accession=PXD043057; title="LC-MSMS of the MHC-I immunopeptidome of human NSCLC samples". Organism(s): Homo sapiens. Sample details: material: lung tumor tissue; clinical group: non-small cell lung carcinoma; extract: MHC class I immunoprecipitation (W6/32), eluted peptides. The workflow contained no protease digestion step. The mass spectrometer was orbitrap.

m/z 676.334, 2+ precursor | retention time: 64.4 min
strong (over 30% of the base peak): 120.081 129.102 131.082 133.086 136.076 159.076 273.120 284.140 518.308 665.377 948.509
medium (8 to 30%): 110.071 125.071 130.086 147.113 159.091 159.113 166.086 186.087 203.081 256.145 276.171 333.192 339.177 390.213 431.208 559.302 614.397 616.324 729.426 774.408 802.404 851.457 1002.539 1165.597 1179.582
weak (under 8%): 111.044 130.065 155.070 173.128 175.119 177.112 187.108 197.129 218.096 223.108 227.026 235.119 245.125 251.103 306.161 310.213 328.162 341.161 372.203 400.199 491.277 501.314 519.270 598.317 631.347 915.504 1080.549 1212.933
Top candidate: SANMPWFKGWK, 99%
Molecular formula: C65H90N16O14S
Calculated mass: 1350.6543 Da
Intensity explained: 65%
Cleavages seen: 9 of 10
Annotation:
147.113: y(1) +K
333.192: y(2) +W
390.213: y(3) +G
518.308: y(4) +K
665.377: y(5) +F
851.457: y(6) +W
948.509: y(7) +P
159.076: b(2) +SA
273.120: b(3) +N
129.102: y(1)-18
130.086: y(1)-17
372.203: y(3)-18
131.082: a(2)
245.125: a(3)
186.087: int AN
256.145: int PW-28
276.171: int FK
284.140: int PW
431.208: int PWF
519.270: int WFKG
559.302: int PWFK
616.324: int PWFKG
802.404: int PWFKGW
120.081: imm. F
159.091: imm. W